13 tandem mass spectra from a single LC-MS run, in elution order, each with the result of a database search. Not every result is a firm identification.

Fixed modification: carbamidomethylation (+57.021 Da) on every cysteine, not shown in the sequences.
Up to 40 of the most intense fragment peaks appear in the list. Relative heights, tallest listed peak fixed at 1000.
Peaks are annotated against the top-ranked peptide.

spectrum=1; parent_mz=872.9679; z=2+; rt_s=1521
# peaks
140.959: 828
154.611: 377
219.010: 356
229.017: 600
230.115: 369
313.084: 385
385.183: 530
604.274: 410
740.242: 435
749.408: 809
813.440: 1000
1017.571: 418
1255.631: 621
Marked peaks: 385.183 [y3 +HQT] | 1255.631 [y11] | 1017.571 [b9] | 749.408 [b13^2+] | 813.440 [b14^2+ +Q] | 230.115 [y2-18]
Peptide matches:
1. KTFITQQGIKSQHQT - 90%
Modified residues: none | Calculated mass: 1743.9268 Da | Share of listed intensity explained: 52% | Protein match: AP-2 complex subunit mu (AP2M1, Q96CW1) | Residues: 130-144 | Species: Homo sapiens | Neutral mass: 1743.921 Da | Stretches of unproven order: K1-I4, T5-I9, K10-Q12

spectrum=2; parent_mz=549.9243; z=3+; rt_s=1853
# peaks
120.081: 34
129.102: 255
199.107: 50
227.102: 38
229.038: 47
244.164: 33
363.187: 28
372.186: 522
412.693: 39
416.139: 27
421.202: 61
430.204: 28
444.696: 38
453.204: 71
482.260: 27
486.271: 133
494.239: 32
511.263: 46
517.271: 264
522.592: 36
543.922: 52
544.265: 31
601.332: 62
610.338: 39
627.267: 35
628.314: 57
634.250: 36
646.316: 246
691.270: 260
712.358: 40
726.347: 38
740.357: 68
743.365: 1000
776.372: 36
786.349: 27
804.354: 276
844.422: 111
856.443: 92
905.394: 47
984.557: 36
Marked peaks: 517.271 [y4] | 646.316 [y5 +E] | 743.365 [y6 +P] | 372.186 [y6^2+] | 844.422 [y7 +T] | 634.250 [b5] | 691.270 [b6 +G] | 804.354 [b7 +L] | 905.394 [b8 +T] | 453.204 [b8^2+] | 726.347 [y6-17] | 363.187 [y6-18^2+] | 740.357 [b7-64] | 786.349 [b7-18] | 444.696 [b8-17^2+] | 543.922 [prec-18^3+] | 199.107 [internal-TP] | 227.102 [internal-PE] | 416.139 [internal-NEDG] | 511.263 [internal-PEQR]
Peptide matches:
1. KM(+15.99)NEDGLTPEQRVD - 90%
Modified residues: oxidation on M2 | Calculated mass: 1646.7570 Da | Share of listed intensity explained: 74% | Protein match: Visinin-like protein 1 (VSNL1, P62760) | Residues: 139-152 | Species: Homo sapiens | Neutral mass: 1646.751 Da | Stretches of unproven order: K1-D5, Q11-D14

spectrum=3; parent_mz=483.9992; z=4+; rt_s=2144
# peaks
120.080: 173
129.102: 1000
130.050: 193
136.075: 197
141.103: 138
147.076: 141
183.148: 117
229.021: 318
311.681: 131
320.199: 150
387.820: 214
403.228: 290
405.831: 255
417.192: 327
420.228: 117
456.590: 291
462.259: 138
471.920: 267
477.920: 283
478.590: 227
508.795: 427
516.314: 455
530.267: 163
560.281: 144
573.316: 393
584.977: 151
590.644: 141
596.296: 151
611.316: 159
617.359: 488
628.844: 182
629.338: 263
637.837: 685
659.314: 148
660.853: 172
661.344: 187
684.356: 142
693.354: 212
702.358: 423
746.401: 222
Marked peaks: 508.795 [y8^2+] | 573.316 [y9^2+ +E] | 637.837 [y10^2+ +E] | 702.358 [y11^2+ +E] | 417.192 [b3 +KQC] | 659.314 [b5 +LE] | 130.050 [y1-18] | 693.354 [y11-18^2+] | 120.080 [b2-18^2+]
Peptide matches:
1. KQCLEEELKSRRDLE - 90%
Modified residues: only the fixed ones | Calculated mass: 1931.9735 Da | Share of listed intensity explained: 29% | Protein match: Rho guanine nucleotide exchange factor 6 (ARHGEF6, Q15052) | Residues: 736-750 | Species: Homo sapiens | Neutral mass: 1931.968 Da | Stretches of unproven order: K1-C3, L8-E15

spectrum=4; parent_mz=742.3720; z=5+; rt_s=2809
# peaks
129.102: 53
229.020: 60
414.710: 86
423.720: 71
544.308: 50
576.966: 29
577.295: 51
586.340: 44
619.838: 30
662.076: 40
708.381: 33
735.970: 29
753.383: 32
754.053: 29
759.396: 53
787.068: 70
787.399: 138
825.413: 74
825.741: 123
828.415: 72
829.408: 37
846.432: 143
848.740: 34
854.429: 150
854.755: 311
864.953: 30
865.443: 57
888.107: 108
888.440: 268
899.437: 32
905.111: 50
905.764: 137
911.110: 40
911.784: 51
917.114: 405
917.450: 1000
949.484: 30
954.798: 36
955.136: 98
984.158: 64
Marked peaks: 586.340 [y10^2+] | 708.381 [y12^2+ +DE] | 864.953 [y15^2+ +PSE] | 576.966 [y15^3+] | 753.383 [y20^3+] | 787.068 [y21^3+ +T] | 825.413 [y22^3+ +D] | 854.429 [y23^3+ +S] | 888.107 [y24^3+ +T] | 917.114 [y25^3+ +S] | 954.798 [y26^3+ +L] | 544.308 [b5] | 759.396 [b7 +TN] | 846.432 [b8 +S] | 423.720 [b8^2+] | 828.415 [b8-18] | 829.408 [b8-17] | 414.710 [b8-18^2+] | 577.295 [y15^3+ iso1] | 787.399 [y21^3+ iso1] | 825.741 [y22^3+ iso1] | 854.755 [y23^3+ iso1] | 888.440 [y24^3+ iso1] | 917.450 [y25^3+ iso1] | 955.136 [y26^3+ iso1]
Peptide matches:
1. KSQSLTNSLSTSDTSQRGTPSEDEAKAETIRNLR - 90%
Modified residues: none | Calculated mass: 3706.8358 Da | Share of listed intensity explained: 83% | Protein match: Synapsin-3 (SYN3, O14994) | Residues: 538-571 | Species: Homo sapiens | Neutral mass: 3706.824 Da | Stretches of unproven order: K1-L5, T6-N7, S15-T19, P20-E22, D23-E24, A25-R34

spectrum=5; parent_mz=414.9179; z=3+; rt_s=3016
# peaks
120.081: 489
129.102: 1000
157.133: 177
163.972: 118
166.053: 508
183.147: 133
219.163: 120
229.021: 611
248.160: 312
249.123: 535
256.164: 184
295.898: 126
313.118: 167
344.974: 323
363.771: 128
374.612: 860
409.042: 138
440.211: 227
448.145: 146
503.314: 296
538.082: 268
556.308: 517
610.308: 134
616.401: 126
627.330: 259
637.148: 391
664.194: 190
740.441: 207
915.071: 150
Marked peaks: 248.160 [y2 +KT] | 503.314 [y5 +AAI] | 616.401 [y6 +I] | 556.308 [b5] | 440.211 [b4-17] | 256.164 [internal-AIA]
Peptide matches:
1. KDVNVAIAAIKT - 90%
Modified residues: none | Calculated mass: 1241.7343 Da | Share of listed intensity explained: 19% | Protein match: Tubulin alpha-8 chain (TUBA8, Q9NY65) | Residues: 326-337 | Species: Homo sapiens | Neutral mass: 1241.732 Da | Stretches of unproven order: K1-V5, A8-I10, K11-T12

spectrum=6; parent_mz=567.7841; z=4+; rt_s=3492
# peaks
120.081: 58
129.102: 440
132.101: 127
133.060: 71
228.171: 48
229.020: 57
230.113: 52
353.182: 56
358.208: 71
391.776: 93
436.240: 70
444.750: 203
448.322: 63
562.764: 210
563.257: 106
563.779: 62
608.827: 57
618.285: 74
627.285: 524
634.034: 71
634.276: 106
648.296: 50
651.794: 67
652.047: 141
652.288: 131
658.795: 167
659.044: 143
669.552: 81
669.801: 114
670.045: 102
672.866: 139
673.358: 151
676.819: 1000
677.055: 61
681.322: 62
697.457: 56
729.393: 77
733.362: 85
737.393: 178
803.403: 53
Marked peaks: 562.764 [y10^2+] | 627.285 [y11^2+ +E] | 676.819 [y12^2+ +V] | 733.362 [y13^2+ +I] | 228.171 [b2 +KV] | 803.403 [b7] | 618.285 [y11-18^2+] | 120.081 [immonium F]
Peptide matches:
1. KVKEGM(+15.99)NIVEAMERFGSRNG - 90%
Modified residues: oxidation on M6 | Calculated mass: 2267.1151 Da | Share of listed intensity explained: 37% | Protein match: Peptidyl-prolyl cis-trans isomerase A (PPIA, P62937) | Residues: 131-150 | Species: Homo sapiens | Neutral mass: 2267.107 Da | Stretches of unproven order: K1-V2, K3-N7, A11-G20

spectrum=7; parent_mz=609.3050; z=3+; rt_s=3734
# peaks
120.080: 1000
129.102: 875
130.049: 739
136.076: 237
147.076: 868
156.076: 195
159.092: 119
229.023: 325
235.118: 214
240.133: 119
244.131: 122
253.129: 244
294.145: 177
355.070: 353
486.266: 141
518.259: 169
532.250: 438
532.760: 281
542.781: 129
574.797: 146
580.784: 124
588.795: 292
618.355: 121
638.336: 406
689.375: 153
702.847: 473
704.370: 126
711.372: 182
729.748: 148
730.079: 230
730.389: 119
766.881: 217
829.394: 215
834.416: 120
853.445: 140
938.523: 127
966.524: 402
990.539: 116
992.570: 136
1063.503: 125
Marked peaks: 147.076 [y1 +Q] | 294.145 [y2 +F] | 829.394 [b7] | 1063.503 [b9 +PH] | 532.250 [b9^2+] | 588.795 [b10^2+ +L] | 638.336 [b11^2+ +V] | 702.847 [b12^2+ +E] | 766.881 [b13^2+ +Q] | 130.049 [y1-17] | 240.133 [b2-18] | 235.118 [internal-PH] | 704.370 [internal-PHLVEQ] | 120.080 [immonium F]
Peptide matches:
1. KELAEEEPHLVEQFQ - 99%
Modified residues: none | Calculated mass: 1824.8894 Da | Share of listed intensity explained: 50% | Protein match: Peroxisomal biogenesis factor 19 (PEX19, P40855) | Residues: 92-106 | Species: Homo sapiens | Neutral mass: 1824.893 Da | Stretches of unproven order: K1-E7, P8-H9

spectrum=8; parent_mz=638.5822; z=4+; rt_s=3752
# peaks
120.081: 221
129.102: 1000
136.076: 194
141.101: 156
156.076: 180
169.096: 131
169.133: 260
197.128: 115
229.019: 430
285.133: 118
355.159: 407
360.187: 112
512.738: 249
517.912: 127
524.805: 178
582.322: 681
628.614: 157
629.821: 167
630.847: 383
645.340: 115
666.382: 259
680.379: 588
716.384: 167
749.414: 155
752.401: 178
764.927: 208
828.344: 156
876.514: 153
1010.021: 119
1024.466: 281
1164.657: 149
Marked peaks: 285.133 [y6^2+] | 828.344 [y9 +GDS] | 1024.466 [y11 +PV] | 512.738 [y11^2+] | 749.414 [b6] | 524.805 [b9^2+ +SVI] | 582.322 [b10^2+ +D] | 630.847 [b11^2+ +P] | 680.379 [b12^2+ +V] | 136.076 [immonium Y]
Peptide matches:
1. KSIYTRSVIDPVPAPVGDSHVDGAA - 90%
Modified residues: none | Calculated mass: 2550.3078 Da | Share of listed intensity explained: 38% | Protein match: Serine/threonine-protein kinase PAK 2 (PAK2, Q13177) | Residues: 191-215 | Species: Homo sapiens | Neutral mass: 2550.300 Da | Stretches of unproven order: K1-R6, S7-I9, P13-A14, P15-V16, G17-S19, H20-A25

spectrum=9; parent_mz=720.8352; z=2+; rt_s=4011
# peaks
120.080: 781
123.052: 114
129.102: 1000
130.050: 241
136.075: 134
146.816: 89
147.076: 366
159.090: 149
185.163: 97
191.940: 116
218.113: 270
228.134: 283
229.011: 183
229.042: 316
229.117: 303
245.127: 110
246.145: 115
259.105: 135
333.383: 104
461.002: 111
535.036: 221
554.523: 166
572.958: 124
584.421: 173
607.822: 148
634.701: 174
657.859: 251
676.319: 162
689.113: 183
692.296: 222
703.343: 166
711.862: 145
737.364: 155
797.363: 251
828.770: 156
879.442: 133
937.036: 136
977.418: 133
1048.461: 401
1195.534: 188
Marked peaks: 246.145 [y2 +QV] | 692.296 [b6] | 977.418 [b9 +PST] | 1048.461 [b10 +A] | 1195.534 [b11 +F] | 228.134 [y2-18] | 229.117 [y2-17] | 120.080 [immonium F]
Peptide matches:
1. KDETMSPSTAFQV - 90%
Modified residues: none | Calculated mass: 1439.6602 Da | Share of listed intensity explained: 28% | Protein match: Contactin-1 (CNTN1, Q12860) | Residues: 770-782 | Species: Homo sapiens | Neutral mass: 1439.656 Da | Stretches of unproven order: K1-S6, P7-T9, Q12-V13

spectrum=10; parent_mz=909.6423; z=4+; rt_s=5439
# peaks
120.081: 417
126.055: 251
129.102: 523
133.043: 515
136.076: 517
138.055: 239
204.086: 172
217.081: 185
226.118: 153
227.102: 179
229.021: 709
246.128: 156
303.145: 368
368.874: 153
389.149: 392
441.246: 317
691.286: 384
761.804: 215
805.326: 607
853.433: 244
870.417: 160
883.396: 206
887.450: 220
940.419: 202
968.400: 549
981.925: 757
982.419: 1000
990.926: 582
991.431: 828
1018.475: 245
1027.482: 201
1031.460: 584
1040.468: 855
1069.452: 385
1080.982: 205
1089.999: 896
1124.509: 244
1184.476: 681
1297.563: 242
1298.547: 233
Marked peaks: 303.145 [y2 +HF] | 691.286 [y5 +CDL] | 805.326 [y6 +N] | 968.400 [y7 +Y] | 1069.452 [y8 +T] | 1184.476 [y9 +D] | 1297.563 [y10 +L] | 441.246 [b4] | 940.419 [b16^2+] | 990.926 [b17^2+ +T] | 1040.468 [b18^2+ +V] | 1089.999 [b19^2+ +V] | 982.419 [b25^3+] | 981.925 [b17-18^2+] | 1031.460 [b18-18^2+] | 1080.982 [b19-18^2+] | 217.081 [internal-DT] | 226.118 [internal-PQ] | 389.149 [internal-CLD] | 120.081 [immonium F] | 133.043 [immonium C(cam)] | 136.076 [immonium Y] | 991.431 [b17^2+ iso1]
Peptide matches:
1. KSPQPPVEEEDEHFDDTVVCLDTYNCDLHF - 90%
Modified residues: only the fixed ones | Calculated mass: 3634.5504 Da | Share of listed intensity explained: 73% | Protein match: Heterogeneous nuclear ribonucleoprotein U (HNRNPU, Q00839) | Residues: 270-299 | Species: Homo sapiens | Neutral mass: 3634.540 Da | Stretches of unproven order: K1-Q4, P5-D16, C26-L28, H29-F30

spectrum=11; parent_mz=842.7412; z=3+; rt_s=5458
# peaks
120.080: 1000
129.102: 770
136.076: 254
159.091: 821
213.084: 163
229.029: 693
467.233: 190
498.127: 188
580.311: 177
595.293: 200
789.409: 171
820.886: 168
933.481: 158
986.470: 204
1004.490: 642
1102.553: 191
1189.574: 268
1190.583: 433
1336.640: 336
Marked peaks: 1102.553 [y9] | 1189.574 [y10 +S] | 595.293 [y10^2+] | 1336.640 [y11 +F] | 789.409 [b7] | 467.233 [b9^2+ +GS] | 1004.490 [b10 +A] | 1190.583 [b11 +W] | 986.470 [b10-18] | 120.080 [immonium F] | 159.091 [immonium W]
Peptide matches:
1. KSEEITTGSAWFSFLESHNKLD - 90%
Modified residues: none | Calculated mass: 2525.2074 Da | Share of listed intensity explained: 63% | Protein match: Astrocytic phosphoprotein PEA-15 (PEA15, Q15121) | Residues: 35-56 | Species: Homo sapiens | Neutral mass: 2525.202 Da | Stretches of unproven order: K1-T7, G8-S9, F14-D22

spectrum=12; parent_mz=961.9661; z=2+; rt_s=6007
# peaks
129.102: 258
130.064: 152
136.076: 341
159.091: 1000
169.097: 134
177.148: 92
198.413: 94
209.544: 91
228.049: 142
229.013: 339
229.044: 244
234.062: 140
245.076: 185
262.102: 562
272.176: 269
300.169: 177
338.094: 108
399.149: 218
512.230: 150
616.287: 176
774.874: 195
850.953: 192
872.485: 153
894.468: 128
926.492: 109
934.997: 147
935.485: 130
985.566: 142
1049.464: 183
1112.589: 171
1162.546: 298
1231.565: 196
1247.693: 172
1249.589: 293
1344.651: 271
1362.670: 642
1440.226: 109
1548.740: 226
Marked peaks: 262.102 [y2 +NE] | 1049.464 [b8] | 1162.546 [b9 +L] | 1249.589 [b10 +S] | 1362.670 [b11 +L] | 1548.740 [b12 +W] | 774.874 [b12^2+] | 245.076 [y2-17] | 1231.565 [b10-18] | 616.287 [b10-18^2+] | 1344.651 [b11-18] | 272.176 [internal-LW-28] | 300.169 [internal-LW] | 159.091 [immonium W]
Peptide matches:
1. KFLQDCQELSLWINE - 90%
Modified residues: only the fixed ones | Calculated mass: 1921.9244 Da | Share of listed intensity explained: 54% | Protein match: Spectrin beta chain, non-erythrocytic 1 (SPTBN1, Q01082) | Residues: 1279-1293 | Species: Homo sapiens | Neutral mass: 1921.918 Da | Stretches of unproven order: K1-E8, N14-E15

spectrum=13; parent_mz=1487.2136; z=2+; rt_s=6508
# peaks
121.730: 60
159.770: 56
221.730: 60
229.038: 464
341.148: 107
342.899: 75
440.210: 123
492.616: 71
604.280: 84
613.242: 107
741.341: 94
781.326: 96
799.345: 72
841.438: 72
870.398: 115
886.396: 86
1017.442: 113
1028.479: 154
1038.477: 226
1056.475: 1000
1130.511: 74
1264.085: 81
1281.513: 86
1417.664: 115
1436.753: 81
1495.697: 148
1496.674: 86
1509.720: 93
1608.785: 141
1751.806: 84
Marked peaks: 741.341 [b7] | 870.398 [b8 +E] | 1056.475 [b10 +SV] | 1495.697 [b14] | 1608.785 [b15 +L] | 1038.477 [b10-18] | 1264.085 [b24-17^2+] | 341.148 [internal-PEN]
Peptide matches:
1. KEPVGDDESVPENVLSFDDLTADALANL - 60%
2. something unlisted - 40%
Neutral mass: 2972.413 Da

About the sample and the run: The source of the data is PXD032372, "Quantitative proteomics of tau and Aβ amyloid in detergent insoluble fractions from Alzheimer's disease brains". The sample was taken from Homo sapiens. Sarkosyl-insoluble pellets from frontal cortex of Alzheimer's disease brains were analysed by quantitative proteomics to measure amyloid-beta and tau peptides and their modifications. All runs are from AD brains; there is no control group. The digestion used Lys-N. Mass spectrometer Orbitrap Eclipse, fragmentation HCD.